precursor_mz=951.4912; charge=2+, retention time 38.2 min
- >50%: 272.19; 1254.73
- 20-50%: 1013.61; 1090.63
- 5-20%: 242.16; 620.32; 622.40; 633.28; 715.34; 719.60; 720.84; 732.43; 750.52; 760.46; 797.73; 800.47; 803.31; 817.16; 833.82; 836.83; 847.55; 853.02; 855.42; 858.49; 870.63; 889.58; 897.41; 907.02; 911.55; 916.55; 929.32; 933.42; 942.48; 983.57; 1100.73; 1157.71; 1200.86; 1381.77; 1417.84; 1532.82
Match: LQQDYPGSPIAVVFDPR (99%)
Mods: none
Molecular formula: C87H132N22O26
Calculated mass: 1900.9683 Da
Precursor error: -0.2 ppm
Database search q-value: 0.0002
Neutral mass: 1900.968 Da
Assignments: y2 at 272.19, y5 at 633.28, y6 at 732.43, y8 at 916.55, y9 at 1013.61, y10 at 1100.73, y11 at 1157.71, y12 at 1254.73, y13 at 1417.84, y14 at 1532.82, b2 at 242.16, b8 at 889.58, y6-NH3 at 715.34, a5 at 620.32, parent-H2O²⁺ at 942.48

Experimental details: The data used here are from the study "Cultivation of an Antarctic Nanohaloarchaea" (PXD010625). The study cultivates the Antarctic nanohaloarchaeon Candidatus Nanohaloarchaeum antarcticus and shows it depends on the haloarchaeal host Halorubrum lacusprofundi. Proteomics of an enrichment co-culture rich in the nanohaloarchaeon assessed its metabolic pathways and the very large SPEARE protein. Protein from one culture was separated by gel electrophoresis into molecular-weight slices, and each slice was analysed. Sample conditions: run type: fraction series; organism: Candidatus Nanohaloarchaeum antarcticus with Halorubrum lacusprofundi (enrichment co-culture); material: cells (whole cell protein extract); extract: SDS-PAGE gel slice, in-gel trypsin digest; fraction: gel slice 95-175 kDa. The sample was digested using trypsin. The peptides were measured on Orbitrap Fusion Lumos. Fragment tolerance: 0.5 m/z.